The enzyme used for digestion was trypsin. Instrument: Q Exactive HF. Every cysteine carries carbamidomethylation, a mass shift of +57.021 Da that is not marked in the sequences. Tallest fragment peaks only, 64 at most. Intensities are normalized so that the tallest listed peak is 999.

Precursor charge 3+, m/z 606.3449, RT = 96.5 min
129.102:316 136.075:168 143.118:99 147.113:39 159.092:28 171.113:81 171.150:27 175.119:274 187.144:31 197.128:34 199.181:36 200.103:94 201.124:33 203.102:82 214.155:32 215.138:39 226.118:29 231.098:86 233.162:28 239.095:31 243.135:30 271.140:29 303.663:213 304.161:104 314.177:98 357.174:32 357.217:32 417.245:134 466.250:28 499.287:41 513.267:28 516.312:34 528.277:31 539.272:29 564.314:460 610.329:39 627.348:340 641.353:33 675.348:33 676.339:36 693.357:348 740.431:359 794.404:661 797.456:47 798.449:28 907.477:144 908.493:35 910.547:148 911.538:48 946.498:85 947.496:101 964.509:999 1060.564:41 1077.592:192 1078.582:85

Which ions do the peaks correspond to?
175.119 is y1 | 304.161 is y2 | 417.245 is y3 | 564.314 is y4 | 693.357 is y5 | 794.404 is y6 | 964.509 is y8 | 1077.592 is y9 | 357.217 is b3 | 499.287 is b5 | 627.348 is b6 | 314.177 is b6++ | 740.431 is b7 | 675.348 is y5-H2O | 946.498 is y8-H2O | 1060.564 is y9-NH3 | 143.118 is LG-CO internal | 171.113 is LG internal | 187.144 is LT-CO internal | 197.128 is LT-H2O internal | 200.103 is AQ internal | 203.102 is TE-CO internal | 215.138 is LT internal | 231.098 is TE internal | 243.135 is LE internal | 271.140 is AAQ internal | 947.496 is y8-H2O 13C

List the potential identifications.
VKEAAQILGLTEFLER
Certainty: 98%

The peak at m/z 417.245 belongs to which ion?
The signal at m/z 417.245 is annotated y3: the last 3 residues (LER), charge 1+.

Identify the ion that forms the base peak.
mz=964.509; ion=y8; description=the last 8 residues (GLTEFLER), charge 1+

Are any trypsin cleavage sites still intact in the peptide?
Number missed: 1, directly after K2.

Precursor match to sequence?
Computed m/z 606.3438, giving +1.9 ppm error.